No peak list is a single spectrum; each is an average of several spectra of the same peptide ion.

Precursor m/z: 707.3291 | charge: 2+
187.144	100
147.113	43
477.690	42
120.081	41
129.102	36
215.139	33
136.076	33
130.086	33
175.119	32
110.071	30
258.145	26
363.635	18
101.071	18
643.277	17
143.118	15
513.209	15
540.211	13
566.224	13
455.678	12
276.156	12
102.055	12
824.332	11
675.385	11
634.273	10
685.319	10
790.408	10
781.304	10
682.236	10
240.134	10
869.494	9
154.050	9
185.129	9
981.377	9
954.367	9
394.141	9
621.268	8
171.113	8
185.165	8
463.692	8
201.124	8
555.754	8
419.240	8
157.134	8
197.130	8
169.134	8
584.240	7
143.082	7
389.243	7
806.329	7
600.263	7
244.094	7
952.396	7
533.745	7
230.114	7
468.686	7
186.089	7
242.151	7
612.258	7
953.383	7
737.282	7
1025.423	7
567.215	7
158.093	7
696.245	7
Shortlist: {"TLTQEDVEALEK with a potassium ion in place of a proton (+37.956 Da); the site is not settled": "90%"}
Protein match: Threonine--tRNA ligase (thrS, P0A8M3) | Position in protein: 111-122 | Protein's organism: Escherichia coli
Fragment annotation: a2 (187.144) | y1 (147.113) | y1-H2O (129.102) | b2 (215.139) | y1-NH3 (130.086) | y2-H2O (258.145) | Q immonium (101.071) | y2 (276.156) | E immonium (102.055) | y7-NH3 (824.332) | b2-H2O (197.130) | y3 (389.243) | y10++ (600.263) | y8-H2O (952.396) | y8-NH3 (953.383) | b9 (1025.423)

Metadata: The analysed material came from Escherichia coli. Peptides were fragmented with HCD.